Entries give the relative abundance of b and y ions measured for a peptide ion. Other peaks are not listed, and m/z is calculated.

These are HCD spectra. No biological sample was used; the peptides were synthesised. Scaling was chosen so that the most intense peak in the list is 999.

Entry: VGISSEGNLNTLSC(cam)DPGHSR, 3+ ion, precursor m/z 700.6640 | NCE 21
• 157.097 35 <b_2>
• 262.151 22 <y_2>
• 270.181 145 <b_3>
• 277.146 151 <y_5^2+>
• 334.659 8 <y_6^2+>
• 357.213 102 <b_4>
• 399.210 9 <y_3>
• 414.674 24 <y_7^2+>
• 444.245 43 <b_5>
• 458.191 45 <y_8^2+>
• 514.733 24 <y_9^2+>
• 553.284 145 <y_5>
• 565.256 18 <y_10^2+>
• 573.288 59 <b_6>
• 622.278 66 <y_11^2+>
• 630.309 15 <b_7>
• 668.311 57 <y_6>
• 678.820 46 <y_12^2+>
• 735.841 46 <y_13^2+>
• 764.352 342 <y_14^2+>
• 828.342 48 <y_7>
• 828.873 197 <y_15^2+>
• 857.436 14 <b_9>
• 872.389 423 <y_16^2+>
• 915.374 120 <y_8>
• 915.905 999 <y_17^2+>
• 919.921 12 <b_18^2+>
• 971.479 14 <b_10>
• 972.447 71 <y_18^2+>
• 1000.958 187 <y_19^2+>
• 1028.458 29 <y_9>
• 1072.527 27 <b_11>
• 1185.611 11 <b_12>
• 1243.548 12 <y_11>
• 1272.643 10 <b_13>
• 1547.701 21 <b_15>

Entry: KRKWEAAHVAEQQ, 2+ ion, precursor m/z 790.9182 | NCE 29
• 147.076 142 <y_1>
• 275.135 200 <y_2>
• 504.280 278 <b_8^2+>
• 553.815 437 <b_9^2+>
• 589.333 357 <b_10^2+>
• 653.854 624 <b_11^2+>
• 717.884 999 <b_12^2+>
• 870.494 181 <b_7>
• 1007.553 155 <b_8>
• 1106.622 353 <b_9>
• 1177.659 183 <b_10>
• 1306.702 195 <b_11>

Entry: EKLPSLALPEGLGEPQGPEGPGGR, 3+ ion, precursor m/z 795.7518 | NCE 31
• 175.119 17 <y_1>
• 222.122 8 <y_5^2+>
• 232.140 16 <y_2>
• 258.145 48 <b_2>
• 289.162 13 <y_3>
• 335.169 58 <y_7^2+>
• 363.680 20 <y_8^2+>
• 370.221 27 <b_7^2+>
• 371.229 121 <b_3>
• 386.215 91 <y_4>
• 427.709 38 <y_9^2+>
• 443.236 313 <y_5>
• 476.236 687 <y_10^2+>
• 568.322 20 <b_11^2+>
• 572.279 38 <y_6>
• 624.864 9 <b_12^2+>
• 653.374 15 <b_13^2+>
• 668.398 34 <b_6>
• 669.331 270 <y_7>
• 717.896 8 <b_14^2+>
• 726.353 609 <y_8>
• 739.435 101 <b_7>
• 767.368 148 <y_16^2+>
• 823.910 13 <y_17^2+>
• 852.519 185 <b_8>
• 854.411 107 <y_9>
• 951.464 999 <y_10>
• 1008.013 7 <y_21^2+>
• 1064.555 25 <y_22^2+>
• 1078.614 26 <b_10>
• 1080.507 46 <y_11>
• 1135.636 59 <b_11>
• 1137.528 191 <y_12>
• 1248.720 25 <b_12>
• 1250.612 13 <y_13>
• 1305.741 21 <b_13>
• 1307.634 41 <y_14>
• 1434.784 99 <b_14>
• 1533.729 46 <y_16>

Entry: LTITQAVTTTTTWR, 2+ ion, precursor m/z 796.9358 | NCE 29
• 175.119 253 <y_1>
• 215.139 402 <b_2>
• 328.223 24 <b_3>
• 361.198 84 <y_2>
• 429.271 121 <b_4>
• 462.246 35 <y_3>
• 557.329 35 <b_5>
• 563.294 130 <y_4>
• 628.366 73 <b_6>
• 664.341 187 <y_5>
• 765.389 344 <y_6>
• 866.437 999 <y_7>
• 965.505 816 <y_8>
• 1036.542 936 <y_9>
• 1164.601 457 <y_10>
• 1265.648 462 <y_11>
• 1378.733 112 <y_12>

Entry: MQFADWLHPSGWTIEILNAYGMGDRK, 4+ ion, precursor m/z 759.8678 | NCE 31
• 147.113 150 <y_1>
• 159.092 128 <y_4^3+>
• 260.106 999 <b_2>
• 303.214 175 <y_2>
• 407.175 166 <b_3>
• 413.697 84 <y_7^2+>
• 449.216 44 <y_8^2+>
• 475.262 102 <y_4>
• 506.237 145 <y_9^2+>
• 562.779 137 <y_10^2+>
• 593.239 30 <b_5>
• 606.303 116 <y_5>
• 619.322 129 <y_11^2+>
• 663.324 586 <y_6>
• 670.003 83 <y_18^3+>
• 683.843 103 <y_12^2+>
• 715.690 77 <y_19^3+>
• 740.385 75 <y_13^2+>
• 753.384 77 <y_20^3+>
• 779.351 95 <b_13^2+>
• 826.388 564 <y_7>
• 835.893 51 <b_14^2+>
• 853.753 89 <y_22^3+>
• 877.432 208 <y_23^3+>
• 892.402 80 <b_7>
• 897.425 243 <y_8>
• 900.414 115 <b_15^2+>
• 912.459 66 <y_16^2+>
• 926.455 703 <y_24^3+>
• 955.975 54 <y_17^2+>
• 964.120 194 <b_25^3+>
• 969.141 57 <y_25^3+>
• 1004.501 658 <y_18^2+>
• 1011.468 573 <y_9>
• 1073.031 205 <y_19^2+>
• 1124.552 223 <y_10>
• 1237.636 110 <y_11>
• 1366.678 84 <y_12>